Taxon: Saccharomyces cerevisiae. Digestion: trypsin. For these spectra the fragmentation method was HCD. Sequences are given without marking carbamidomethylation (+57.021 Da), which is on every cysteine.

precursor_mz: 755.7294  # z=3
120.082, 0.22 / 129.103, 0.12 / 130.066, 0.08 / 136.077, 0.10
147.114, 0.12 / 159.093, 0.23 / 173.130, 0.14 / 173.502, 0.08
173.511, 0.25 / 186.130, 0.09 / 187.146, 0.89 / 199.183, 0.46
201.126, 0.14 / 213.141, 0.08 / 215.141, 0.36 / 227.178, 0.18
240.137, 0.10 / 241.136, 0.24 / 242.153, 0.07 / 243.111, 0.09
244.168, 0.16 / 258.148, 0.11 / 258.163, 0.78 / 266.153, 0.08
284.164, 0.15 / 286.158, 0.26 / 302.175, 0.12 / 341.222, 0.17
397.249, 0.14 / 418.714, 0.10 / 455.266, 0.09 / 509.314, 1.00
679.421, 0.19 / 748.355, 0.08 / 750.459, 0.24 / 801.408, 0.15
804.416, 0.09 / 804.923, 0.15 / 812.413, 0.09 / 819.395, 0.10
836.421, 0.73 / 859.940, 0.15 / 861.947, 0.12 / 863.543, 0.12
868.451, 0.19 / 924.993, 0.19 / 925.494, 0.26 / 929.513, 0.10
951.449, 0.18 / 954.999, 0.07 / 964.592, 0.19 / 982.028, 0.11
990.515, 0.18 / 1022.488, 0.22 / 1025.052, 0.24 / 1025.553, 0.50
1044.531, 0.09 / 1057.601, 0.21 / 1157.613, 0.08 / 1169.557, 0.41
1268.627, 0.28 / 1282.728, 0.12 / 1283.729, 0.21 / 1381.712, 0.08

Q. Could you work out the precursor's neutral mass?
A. Applying (m/z − 1.00728) × 3 yields 2264.166 Da.

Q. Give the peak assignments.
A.
836.42	y7
418.71	y7(2+)
951.45	y8 +D
1022.49	y9 +A
1169.56	y10 +F
1268.63	y11 +V
1381.71	y12 +L
812.41	y14(2+) +NQ
861.95	y15(2+) +V
955.00	y17(2+) +SV
990.52	y18(2+) +A
286.16	b2 +WV
819.40	y7-NH3
258.16	a2
240.14	int(VAS-H2O)
258.15	int(VAS)
341.22	int(QLV)
455.27	int(VNQL)
120.08	imm. F
159.09	imm. W

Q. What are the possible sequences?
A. WVASVVNQLVFADPNNHQAR
Estimated probability: 99%

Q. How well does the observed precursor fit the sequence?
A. theoretical_mz=755.7223; error=+9.4 ppm.

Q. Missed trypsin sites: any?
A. No missed sites.